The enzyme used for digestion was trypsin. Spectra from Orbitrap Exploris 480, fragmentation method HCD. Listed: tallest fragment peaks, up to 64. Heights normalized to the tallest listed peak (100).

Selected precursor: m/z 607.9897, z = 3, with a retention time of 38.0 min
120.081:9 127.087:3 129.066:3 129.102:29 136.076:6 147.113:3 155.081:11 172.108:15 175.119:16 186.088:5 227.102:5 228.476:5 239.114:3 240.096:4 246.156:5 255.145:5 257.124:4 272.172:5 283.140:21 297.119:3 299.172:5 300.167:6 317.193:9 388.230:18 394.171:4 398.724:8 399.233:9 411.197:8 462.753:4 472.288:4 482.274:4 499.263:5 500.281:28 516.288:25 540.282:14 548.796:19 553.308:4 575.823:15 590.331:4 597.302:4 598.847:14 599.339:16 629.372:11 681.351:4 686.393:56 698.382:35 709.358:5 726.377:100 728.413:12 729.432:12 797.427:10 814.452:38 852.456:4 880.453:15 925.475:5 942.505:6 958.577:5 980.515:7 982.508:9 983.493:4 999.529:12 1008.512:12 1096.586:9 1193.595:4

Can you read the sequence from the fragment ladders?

The neutral mass of the precursor (m/z 607.9897, 3+) is 1820.947 Da.

Take water plus a proton (19.018) as the start and read the y series from the C-terminus:
y1 175.119: +156.101 = R
y2 246.156: +71.037 = A
y3 317.193: +71.037 = A
y4 388.230: +71.037 = A
y5 516.288: +128.058 = Q
y6 629.372: +113.084 = L/I
y7 686.393: +57.021 = G
y8 814.452: +128.059 = Q
y9 942.505: +128.053 = Q
y10 999.529: +57.024 = G
y11 1096.586: +97.057 = P
Step from the last y ion to MH+: 725.37 = unidentified residues

The b series goes from the N-terminus, and its starting value is a proton (1.007):
b 399.233: +398.226 = unidentified residues
b 500.281: +101.048 = T
b 726.377: +226.096 = a gap that may be E + P (this step gives no order)
b 880.453: +154.076 = a gap that may be G + P (this step gives no order)
b 1008.512: +128.059 = Q
b 1193.595: +185.083 = a gap that may be A + N, or G + Q (this step gives no order)

These singly charged ions give only part of the sequence: [gap 398.226]T[gap 226.096]PGQQGLQAAAR. Read L as L or I.

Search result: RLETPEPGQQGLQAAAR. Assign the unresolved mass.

Gap 398.226 -> RLE (398.228)
Gap 226.096 -> PE (226.095)
Whole peptide: calculated 1820.949 Da, measured 1820.947.

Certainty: 99%
Marked peaks: 726.38 is b6 | 686.39 is y7 | 814.45 is y8 | 698.38 is a6 | 500.28 is b4 | 516.29 is y5 | 283.14 is PGQ internal | 548.80 is y11++ | 388.23 is y4 | 175.12 is y1 | 880.45 is b8 | 540.28 is y11-NH3++ | 1008.51 is b9 | 999.53 is y10 | 155.08 is PG internal | 629.37 is y6 | 797.43 is y8-NH3 | 1096.59 is y11 | 399.23 is b3 | 317.19 is y3 | 982.51 is y10-NH3 | 411.20 is PGQQ internal | 980.52 is a9 | 942.51 is y9 | 300.17 is y3-NH3 | 246.16 is y2 | 227.10 is PE internal | 499.26 is y5-NH3 | 925.48 is y9-NH3 | 186.09 is GQ internal | 709.36 is b6-NH3 | 299.17 is b5++ | 482.27 is b4-H2O | 597.30 is b11++ | 257.12 is QQ internal | 1193.60 is b11 | 472.29 is a4 | 852.46 is a8 | 127.09 is b2-NH3++